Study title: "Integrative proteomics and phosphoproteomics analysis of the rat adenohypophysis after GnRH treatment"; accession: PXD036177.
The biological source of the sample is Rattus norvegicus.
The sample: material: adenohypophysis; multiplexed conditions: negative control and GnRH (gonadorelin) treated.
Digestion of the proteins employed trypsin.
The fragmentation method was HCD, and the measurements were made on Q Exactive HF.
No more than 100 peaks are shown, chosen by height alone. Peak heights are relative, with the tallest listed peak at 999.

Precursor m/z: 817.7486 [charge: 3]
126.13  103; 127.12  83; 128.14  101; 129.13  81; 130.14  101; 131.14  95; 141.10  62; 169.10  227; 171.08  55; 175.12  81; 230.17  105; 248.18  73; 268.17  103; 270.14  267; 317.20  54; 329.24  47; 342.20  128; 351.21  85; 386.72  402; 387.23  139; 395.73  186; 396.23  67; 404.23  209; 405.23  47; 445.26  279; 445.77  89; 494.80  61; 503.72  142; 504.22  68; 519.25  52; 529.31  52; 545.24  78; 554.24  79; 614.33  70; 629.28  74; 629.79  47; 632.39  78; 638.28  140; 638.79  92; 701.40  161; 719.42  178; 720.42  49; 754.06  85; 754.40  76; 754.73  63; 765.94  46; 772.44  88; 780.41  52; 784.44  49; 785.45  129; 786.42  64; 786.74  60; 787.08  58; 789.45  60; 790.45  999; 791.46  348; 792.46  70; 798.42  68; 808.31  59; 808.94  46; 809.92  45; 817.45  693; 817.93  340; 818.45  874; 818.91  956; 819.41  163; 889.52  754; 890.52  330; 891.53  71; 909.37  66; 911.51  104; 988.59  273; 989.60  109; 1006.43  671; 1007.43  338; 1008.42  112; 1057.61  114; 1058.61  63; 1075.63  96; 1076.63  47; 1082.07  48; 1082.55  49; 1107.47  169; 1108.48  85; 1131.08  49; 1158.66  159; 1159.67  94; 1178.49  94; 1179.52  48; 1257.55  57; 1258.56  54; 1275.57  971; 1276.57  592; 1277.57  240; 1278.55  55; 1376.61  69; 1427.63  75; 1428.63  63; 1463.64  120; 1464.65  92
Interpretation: [TMT6plex]-VTTTSAVVSTPATPTC[Carbamidomethyl]EDAASR - high
PTMs: a TMT 6/10/11-plex tag on the N-terminus and carbamidomethylation on C16
Formula: C98[13C]4H172N27[15N]O39S
Precursor mass error: +3.2 ppm
Intensity explained: 62%
Backbone bonds with an ion: 14 of 21
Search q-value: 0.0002
Measured neutral mass: 2450.224 Da
Peak identities:
tag reporter: 126.13
tag reporter: 127.12
tag reporter: 128.14
tag reporter: 129.13
tag reporter: 130.14
tag reporter: 131.14
int. PA-CO: 141.10
int. PA: 169.10
y_1: 175.12
tag ion: 230.17
int. TPA: 270.14
b_1: 329.24
int. VVST: 387.23
y_4: 404.23
y_4 13C: 405.23
y_9(2+): 503.72
y_9(2+) 13C: 504.22
y_5: 519.25
y_10-H2O(2+): 545.24
y_10(2+): 554.24
y_12-H2O(2+): 629.28
y_12-H2O(2+) 13C: 629.79
b_4: 632.39
y_12(2+): 638.28
y_12(2+) 13C: 638.79
b_5-H2O: 701.40
b_5: 719.42
b_5 13C: 720.42
b_6-H2O: 772.44
b_6: 790.45
b_6 13C: 791.46
b_6 13C2: 792.46
b_7: 889.52
b_7 13C: 890.52
b_7 13C2: 891.53
y_8: 909.37
b_8: 988.59
b_8 13C: 989.60
y_9: 1006.43
y_9 13C: 1007.43
y_9 13C2: 1008.42
b_9-H2O: 1057.61
b_9-H2O 13C: 1058.61
b_9: 1075.63
b_9 13C: 1076.63
y_10: 1107.47
y_10 13C: 1108.48
b_10-H2O: 1158.66
b_10-H2O 13C: 1159.67
y_12-H2O: 1257.55
y_12-H2O 13C: 1258.56
y_12: 1275.57
y_12 13C: 1276.57
y_12 13C2: 1277.57
y_13: 1376.61
y_14: 1463.64
y_14 13C: 1464.65